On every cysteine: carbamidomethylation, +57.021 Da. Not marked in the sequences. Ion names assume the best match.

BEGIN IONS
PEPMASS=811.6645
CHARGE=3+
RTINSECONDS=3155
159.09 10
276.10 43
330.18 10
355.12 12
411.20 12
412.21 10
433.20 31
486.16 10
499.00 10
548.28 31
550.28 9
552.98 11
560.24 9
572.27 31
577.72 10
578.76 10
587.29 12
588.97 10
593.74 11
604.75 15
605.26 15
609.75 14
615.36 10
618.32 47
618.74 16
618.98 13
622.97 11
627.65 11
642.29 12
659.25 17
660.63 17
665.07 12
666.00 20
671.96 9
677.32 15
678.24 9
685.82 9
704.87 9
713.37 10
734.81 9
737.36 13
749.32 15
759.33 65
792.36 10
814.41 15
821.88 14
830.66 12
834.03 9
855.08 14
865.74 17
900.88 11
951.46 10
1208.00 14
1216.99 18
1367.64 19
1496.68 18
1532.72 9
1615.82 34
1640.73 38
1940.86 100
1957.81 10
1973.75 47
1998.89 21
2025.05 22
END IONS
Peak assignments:
y5	572.27
y7	814.41
y8	951.46
y11	1367.64
y12	1496.68
y13²⁺	792.36
y14	1640.73
y15²⁺	900.88
b3	355.12
b4	486.16
precursor²⁺	1216.99
W immonium	159.09
Plausible peptides: {"GHCMFCGSETEWHELPNEGR": "high, 99%"}
Modifications: only the fixed ones
Chemical formula: C101H145N31O34S3
Precursor error: -0.6 ppm
Share of listed intensity explained: 18%
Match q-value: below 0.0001
Protein: Predicted nucleic-acid-binding protein containing a Zn-ribbon (CPM_1361, A0A1N5VF43)
Location: 70-89
Organism: Cuniculiplasma divulgatum
Measured neutral mass: 2431.972 Da

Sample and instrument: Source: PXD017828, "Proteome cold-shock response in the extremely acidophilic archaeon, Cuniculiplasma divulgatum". The sample material stems from Cuniculiplasma divulgatum. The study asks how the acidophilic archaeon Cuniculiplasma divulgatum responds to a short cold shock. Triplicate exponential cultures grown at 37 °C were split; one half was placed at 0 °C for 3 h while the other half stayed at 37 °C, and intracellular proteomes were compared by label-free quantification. Sample details: strain: S5 (JCM 30642T); material: cells; medium: modified DSMZ medium 88. Enzymatic digestion was performed using trypsin.